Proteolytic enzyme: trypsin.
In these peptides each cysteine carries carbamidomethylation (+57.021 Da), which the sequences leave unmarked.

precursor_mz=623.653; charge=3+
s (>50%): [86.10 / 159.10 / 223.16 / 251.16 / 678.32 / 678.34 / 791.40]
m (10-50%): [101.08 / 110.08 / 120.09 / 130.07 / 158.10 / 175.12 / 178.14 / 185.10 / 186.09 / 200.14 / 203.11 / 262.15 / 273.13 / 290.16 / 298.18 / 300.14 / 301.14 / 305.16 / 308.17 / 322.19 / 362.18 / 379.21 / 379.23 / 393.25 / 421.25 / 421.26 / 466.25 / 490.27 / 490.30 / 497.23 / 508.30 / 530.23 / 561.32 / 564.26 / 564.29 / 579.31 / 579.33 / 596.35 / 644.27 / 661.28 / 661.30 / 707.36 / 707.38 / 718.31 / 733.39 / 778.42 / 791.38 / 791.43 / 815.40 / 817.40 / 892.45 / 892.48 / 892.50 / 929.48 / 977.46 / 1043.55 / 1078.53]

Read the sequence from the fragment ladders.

Since the precursor at m/z 623.653 has charge 3+, its neutral mass is 1867.937 Da.

y series read C-terminus first; origin at water plus a proton (19.018):
y1 175.12: +156.10 = R
y2 322.19: +147.07 = F
y3 379.21: +57.02 = G
y5 564.29: +185.08 = possibly A + N, or G + Q (order not shown)
y6 678.32: +114.03 = N
From the final y ion to the whole peptide (MH+): 1190.62 = an open gap

The b ions, taken from the N-terminus, build up from a proton (1.007):
b2 251.16: +250.15 = possibly H + L/I (order not shown)
b3 308.17: +57.01 = G
b4 421.26: +113.09 = L/I
b5 508.30: +87.04 = S
b6 579.33: +71.03 = A
b7 707.38: +128.05 = Q
b8 778.42: +71.04 = A
b9 892.48: +114.06 = N

Joining the ladders at b 892.48 and y 678.32: 299.15 = possibly L/I + W (order not shown)

Result: <gap 250.15>GLSAQAN<gap 299.15>N<gap 185.08>GFR, incomplete where a mass is shown. L = Leu or Ile.

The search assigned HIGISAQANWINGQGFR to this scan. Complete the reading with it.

- HI: calculated 250.143, observed 250.15
- WI: calculated 299.163, observed 299.15
- GQ: calculated 185.080, observed 185.08
Its calculated mass is 1867.944 Da, and the precursor gives 1867.937.

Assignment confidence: 99%
Matched peaks: 175.12 y1; 322.19 y2; 379.21 y3; 564.29 y5; 678.32 y6; 791.43 y7; 251.16 b2; 308.17 b3; 421.26 b4; 508.30 b5; 579.33 b6; 290.16 b6^2+; 707.38 b7; 778.42 b8; 892.48 b9; 1078.53 b10; 158.10 y1-NH3; 305.16 y2-NH3; 362.18 y3-NH3; 661.30 y6-NH3; 490.27 b5-H2O; 561.32 b6-H2O; 223.16 a2; 273.13 NW-CO internal; 301.14 NW internal